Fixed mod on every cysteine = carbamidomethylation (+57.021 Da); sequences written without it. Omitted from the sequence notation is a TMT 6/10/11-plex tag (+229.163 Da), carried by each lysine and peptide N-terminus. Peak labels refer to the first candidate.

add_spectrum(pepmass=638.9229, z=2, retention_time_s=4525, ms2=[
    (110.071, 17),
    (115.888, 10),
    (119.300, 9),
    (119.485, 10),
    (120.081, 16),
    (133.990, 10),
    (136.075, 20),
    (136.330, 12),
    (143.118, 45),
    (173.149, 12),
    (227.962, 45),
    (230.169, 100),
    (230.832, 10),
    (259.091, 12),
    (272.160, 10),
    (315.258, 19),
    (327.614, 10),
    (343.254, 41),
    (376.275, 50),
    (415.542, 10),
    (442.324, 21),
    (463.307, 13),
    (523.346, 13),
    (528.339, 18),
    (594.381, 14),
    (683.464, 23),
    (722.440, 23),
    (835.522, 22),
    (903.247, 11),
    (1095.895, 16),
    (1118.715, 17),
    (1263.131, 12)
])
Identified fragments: y1 +K 376.28, y3 +FA 594.38, y4 +Q 722.44, y5 +L 835.52, b1 +L 343.25, b2 +V 442.32, b4 +LQ 683.46, a1 315.26, Imm-F 120.08, whole tag 230.17
Proposed peptide: LVLQFAK
Posterior probability: 95%
Formula: C56[13C]8H107N11[15N]2O13; Calculated monoisotopic mass: 1275.8320 Da; Error: -0.6 ppm; Matched intensity: 49%; Bonds covered: 5 of 6; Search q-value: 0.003; Species: Drosophila melanogaster; Stretches of unproven order: F5-A6

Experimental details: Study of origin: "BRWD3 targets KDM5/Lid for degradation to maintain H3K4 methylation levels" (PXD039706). Species of origin: Drosophila melanogaster. Sample conditions: material: embryos; time: 18-24 h after egg laying; extract: anti-HA immunoprecipitation; mixed conditions: BRWD3-HA IP and Oregon-R control IP, 3 replicates each. Digestion: trypsin. Fragmentation was carried out by HCD, with Orbitrap Fusion as the instrument.